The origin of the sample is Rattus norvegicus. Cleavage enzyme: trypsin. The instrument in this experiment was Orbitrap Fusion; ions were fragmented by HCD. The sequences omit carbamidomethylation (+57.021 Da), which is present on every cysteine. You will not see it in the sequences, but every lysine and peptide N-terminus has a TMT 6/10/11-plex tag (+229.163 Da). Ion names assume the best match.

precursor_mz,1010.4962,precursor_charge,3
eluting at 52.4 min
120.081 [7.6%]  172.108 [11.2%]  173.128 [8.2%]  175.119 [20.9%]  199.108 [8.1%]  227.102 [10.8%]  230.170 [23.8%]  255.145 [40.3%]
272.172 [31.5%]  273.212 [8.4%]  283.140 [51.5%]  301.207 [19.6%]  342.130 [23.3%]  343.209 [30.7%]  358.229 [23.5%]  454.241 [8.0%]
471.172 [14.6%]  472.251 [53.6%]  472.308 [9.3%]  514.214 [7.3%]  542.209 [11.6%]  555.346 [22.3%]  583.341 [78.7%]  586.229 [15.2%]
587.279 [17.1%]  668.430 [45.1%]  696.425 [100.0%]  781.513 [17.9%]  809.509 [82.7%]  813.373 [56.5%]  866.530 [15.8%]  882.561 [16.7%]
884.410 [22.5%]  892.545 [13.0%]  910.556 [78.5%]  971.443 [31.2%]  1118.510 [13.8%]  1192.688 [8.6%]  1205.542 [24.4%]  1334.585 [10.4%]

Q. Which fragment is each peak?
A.
y1: 175.119
y2: 272.172
y3: 343.209
y3^2+: 172.108
y4: 472.251
y5: 587.279
y7: 813.373
y8: 884.410
y9: 971.443
y10: 1118.510
y11: 1205.542
y12: 1334.585
b1: 301.207
b2: 358.229
b4: 583.341
b5: 696.425
b6: 809.509
b7: 910.556
b10: 1192.688
y2-NH3: 255.145
y4-H2O: 454.241
b7-H2O: 892.545
a1: 273.212
a4: 555.346
a5: 668.430
a6: 781.513
a7: 882.561
internal TP: 199.108
internal PE: 227.102
internal GPQ: 283.140
internal PED: 342.130
internal PEDE: 471.172
internal PEDEA: 542.209
internal PGQMGD: 586.229
imm(F): 120.081
cleaved tag: 230.170

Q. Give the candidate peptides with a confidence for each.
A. AGPQLLTPGQMGDSLESFSAPEDEAPR (prob. 0.99)

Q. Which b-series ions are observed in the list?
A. b1, b2, b4, b5, b6, b7 and b10.

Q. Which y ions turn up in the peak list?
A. y1, y2, y3, y4, y5, y7, y8, y9, y10, y11 and y12.

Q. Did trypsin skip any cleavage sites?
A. No missed cleavages.